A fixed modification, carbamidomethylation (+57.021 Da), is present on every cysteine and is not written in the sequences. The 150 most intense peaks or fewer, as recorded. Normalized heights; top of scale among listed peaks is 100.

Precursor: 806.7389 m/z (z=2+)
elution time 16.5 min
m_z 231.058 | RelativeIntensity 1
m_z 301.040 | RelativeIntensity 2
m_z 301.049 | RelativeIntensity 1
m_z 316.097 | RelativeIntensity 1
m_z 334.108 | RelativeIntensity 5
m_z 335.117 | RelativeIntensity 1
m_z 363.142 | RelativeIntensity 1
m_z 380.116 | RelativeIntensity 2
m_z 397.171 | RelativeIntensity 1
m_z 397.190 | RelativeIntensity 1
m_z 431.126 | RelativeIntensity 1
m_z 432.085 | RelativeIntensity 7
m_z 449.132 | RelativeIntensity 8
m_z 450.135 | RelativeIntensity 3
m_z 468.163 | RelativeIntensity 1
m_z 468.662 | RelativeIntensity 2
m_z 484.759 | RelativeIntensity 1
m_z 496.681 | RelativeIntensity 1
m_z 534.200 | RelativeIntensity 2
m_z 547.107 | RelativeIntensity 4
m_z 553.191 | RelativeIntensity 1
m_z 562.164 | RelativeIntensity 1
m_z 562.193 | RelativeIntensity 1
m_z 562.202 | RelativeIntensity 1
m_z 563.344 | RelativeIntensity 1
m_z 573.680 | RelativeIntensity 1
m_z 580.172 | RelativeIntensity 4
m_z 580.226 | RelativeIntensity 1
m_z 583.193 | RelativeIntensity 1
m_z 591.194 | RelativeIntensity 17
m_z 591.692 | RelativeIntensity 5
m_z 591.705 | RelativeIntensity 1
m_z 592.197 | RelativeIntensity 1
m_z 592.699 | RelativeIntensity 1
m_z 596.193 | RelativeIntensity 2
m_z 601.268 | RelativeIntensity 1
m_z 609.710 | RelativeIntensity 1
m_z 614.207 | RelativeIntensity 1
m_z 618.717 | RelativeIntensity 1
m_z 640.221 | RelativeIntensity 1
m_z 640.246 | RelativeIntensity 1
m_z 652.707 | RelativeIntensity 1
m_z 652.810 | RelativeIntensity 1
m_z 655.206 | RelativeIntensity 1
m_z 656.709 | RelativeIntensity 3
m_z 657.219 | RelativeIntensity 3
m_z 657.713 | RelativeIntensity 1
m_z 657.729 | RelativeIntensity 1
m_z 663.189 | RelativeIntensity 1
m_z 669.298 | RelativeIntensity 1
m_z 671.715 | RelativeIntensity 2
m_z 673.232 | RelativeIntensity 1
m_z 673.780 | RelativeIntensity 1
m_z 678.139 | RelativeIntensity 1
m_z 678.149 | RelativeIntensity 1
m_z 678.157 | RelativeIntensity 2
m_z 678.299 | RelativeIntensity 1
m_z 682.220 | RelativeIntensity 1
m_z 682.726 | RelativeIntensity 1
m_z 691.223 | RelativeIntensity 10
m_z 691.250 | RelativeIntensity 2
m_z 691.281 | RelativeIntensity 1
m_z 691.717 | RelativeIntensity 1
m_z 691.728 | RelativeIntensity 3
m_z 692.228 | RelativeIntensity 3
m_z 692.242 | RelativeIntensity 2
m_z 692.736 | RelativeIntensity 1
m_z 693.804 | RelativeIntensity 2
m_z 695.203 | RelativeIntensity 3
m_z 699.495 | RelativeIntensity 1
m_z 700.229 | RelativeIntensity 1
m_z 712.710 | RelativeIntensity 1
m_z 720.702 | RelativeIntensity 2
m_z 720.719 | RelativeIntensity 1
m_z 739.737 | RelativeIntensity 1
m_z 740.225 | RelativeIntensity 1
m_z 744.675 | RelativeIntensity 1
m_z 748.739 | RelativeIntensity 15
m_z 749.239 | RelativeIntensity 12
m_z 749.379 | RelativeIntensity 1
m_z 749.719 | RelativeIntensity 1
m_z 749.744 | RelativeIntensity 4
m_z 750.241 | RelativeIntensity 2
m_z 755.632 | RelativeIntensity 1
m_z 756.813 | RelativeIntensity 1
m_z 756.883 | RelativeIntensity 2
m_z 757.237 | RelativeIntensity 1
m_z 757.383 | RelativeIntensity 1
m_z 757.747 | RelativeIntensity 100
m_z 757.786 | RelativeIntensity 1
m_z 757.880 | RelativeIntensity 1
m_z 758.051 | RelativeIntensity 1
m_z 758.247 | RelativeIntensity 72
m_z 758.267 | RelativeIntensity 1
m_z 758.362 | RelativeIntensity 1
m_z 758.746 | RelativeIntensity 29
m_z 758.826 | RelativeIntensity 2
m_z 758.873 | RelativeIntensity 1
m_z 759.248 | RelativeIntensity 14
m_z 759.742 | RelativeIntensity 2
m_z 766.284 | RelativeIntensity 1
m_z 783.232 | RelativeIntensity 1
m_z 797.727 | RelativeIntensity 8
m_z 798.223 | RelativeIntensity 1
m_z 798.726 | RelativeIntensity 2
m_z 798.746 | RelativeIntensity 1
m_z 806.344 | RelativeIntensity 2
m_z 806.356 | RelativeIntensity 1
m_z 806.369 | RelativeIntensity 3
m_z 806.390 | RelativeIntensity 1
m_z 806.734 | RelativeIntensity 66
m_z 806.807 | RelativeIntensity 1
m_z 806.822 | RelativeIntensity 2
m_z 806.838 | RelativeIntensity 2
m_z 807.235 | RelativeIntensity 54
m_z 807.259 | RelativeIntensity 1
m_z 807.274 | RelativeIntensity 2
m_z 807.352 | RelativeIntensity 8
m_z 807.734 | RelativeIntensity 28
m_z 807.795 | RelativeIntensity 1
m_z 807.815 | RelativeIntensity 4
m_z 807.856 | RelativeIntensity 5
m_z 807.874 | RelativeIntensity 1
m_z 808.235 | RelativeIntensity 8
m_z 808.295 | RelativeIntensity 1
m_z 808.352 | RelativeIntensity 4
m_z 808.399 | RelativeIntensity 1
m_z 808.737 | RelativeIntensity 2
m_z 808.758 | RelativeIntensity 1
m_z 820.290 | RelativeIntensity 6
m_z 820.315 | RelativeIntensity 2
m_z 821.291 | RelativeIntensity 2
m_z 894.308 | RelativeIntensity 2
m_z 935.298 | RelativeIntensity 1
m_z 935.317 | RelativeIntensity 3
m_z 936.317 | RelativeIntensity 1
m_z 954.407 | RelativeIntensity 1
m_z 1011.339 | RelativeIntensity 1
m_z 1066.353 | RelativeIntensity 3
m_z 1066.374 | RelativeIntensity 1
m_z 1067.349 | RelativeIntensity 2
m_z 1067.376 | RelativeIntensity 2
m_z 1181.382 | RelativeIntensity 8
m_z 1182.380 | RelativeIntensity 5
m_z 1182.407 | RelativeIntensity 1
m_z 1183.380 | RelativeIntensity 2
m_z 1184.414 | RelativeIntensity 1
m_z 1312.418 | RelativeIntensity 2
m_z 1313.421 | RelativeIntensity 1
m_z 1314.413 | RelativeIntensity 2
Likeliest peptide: GDDHHEEDMDMS(ph)D (99%)
Mass error: +8.8 ppm; Explained intensity: 44%; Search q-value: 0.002; Organism: Homo sapiens; Measured neutral mass: 1611.463 Da; Residues the ladder does not order: G1-D2
Explained peaks: 757.747 -> prec-H3PO4++; 806.734 -> prec++; 591.194 -> b10++; 691.223 -> b12-H3PO4++; 1181.382 -> b10; 449.132 -> y4-H3PO4; 797.727 -> prec-H2O++; 432.085 -> y3; 820.290 -> b7; 334.108 -> y3-H3PO4; 591.692 -> b10++ 13C; 1182.380 -> b10 13C; 580.172 -> y5-H3PO4; 547.107 -> y4; 450.135 -> y4-H3PO4 13C; 935.317 -> b8; 1066.353 -> b9; 695.203 -> y6-H3PO4; 656.709 -> b11++; 720.702 -> y11++; 671.715 -> y11-H3PO4++; 691.250 -> b6; 821.291 -> b7 13C; 1067.349 -> b9 13C; 1312.418 -> b11; 1314.413 -> b11 13C2; 301.040 -> y2; 1183.380 -> b10 13C2; 562.202 -> b5; 592.197 -> b10++ 13C2; 678.149 -> y5; 1313.421 -> b11 13C; 936.317 -> b8 13C; 740.225 -> b12++; 798.223 -> prec-H2O++ 13C; 592.699 -> b10++ 13C3; 673.232 -> b6-H2O; 468.163 -> b8++; 614.207 -> y10-H3PO4++; 663.189 -> y10++

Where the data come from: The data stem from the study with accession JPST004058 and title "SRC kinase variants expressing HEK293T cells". Taxon: Homo sapiens. Experimental condition: strain: HEK293T; material: cell lysate; extract: TiO2 phosphopeptide enrichment. Digested with trypsin.